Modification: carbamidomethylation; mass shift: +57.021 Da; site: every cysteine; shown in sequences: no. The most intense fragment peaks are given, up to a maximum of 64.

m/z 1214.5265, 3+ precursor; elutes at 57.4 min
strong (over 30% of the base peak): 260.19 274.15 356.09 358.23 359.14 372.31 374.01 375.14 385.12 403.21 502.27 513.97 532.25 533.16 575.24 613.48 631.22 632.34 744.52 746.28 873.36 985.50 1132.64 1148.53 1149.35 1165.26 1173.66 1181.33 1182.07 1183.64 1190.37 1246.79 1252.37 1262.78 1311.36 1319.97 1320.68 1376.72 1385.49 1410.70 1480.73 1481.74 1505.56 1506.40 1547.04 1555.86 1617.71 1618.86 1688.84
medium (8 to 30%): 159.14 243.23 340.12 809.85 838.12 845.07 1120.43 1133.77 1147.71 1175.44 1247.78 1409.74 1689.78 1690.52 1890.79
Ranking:
1. TGDEEVNQEFINMNESDAHAFDEEWQSEVLK at M+1 | uncertain, 60%
2. TGDEEVN[+0.9840]QEFINMNESDAHAFDEEWQSEVLK | outside chance, 10%
3. TGDEEVNQEFINMN[+0.9840]ESDAHAFDEEWQSEVLK | outside chance, 5%
4. TGDEEVNQEFIN[+0.9840]MNESDAHAFDEEWQSEVLK | outside chance, 5%
5. something unlisted | outside chance, 20%
From protein: Myeloid leukemia factor 1 (MLF1, P58340)
Protein positions: 175-205
Measured neutral mass: 3640.558 Da (M+1 peak)
Ion assignments (best match): y2-NH3 243.23, y2 260.19, b3 274.15, y3 359.14, b4-H2O 385.12, b4 403.21, b5 532.25, b5 iso1 533.16, y5 575.24, b6 631.22, b6 iso1 632.34, y13^2 809.85, y14^2 845.07, b8 873.36, y9 1147.71, b10 1149.35, y20^2 or b21^2 1190.37, y21^2 1246.79, y10 1262.78, y22^2 1319.97, b24^2 or b12 1376.72, y11 1409.74, y12 1480.73, y12 iso1 1481.74, y25^2 1505.56, y13 1617.71, y13 iso1 1618.86, y14 1688.84, y14 iso1 1689.78, y16 1890.79

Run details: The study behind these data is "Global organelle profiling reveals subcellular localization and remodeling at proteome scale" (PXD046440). The study covers Homo sapiens and Human coronavirus OC43. The sample: strain: HEK293; material: cells. Digestion of the proteins employed trypsin. The instrument was Orbitrap Fusion Lumos, and the fragmentation method was HCD. Low-resolution MS/MS; allow 0.5 m/z on fragment masses.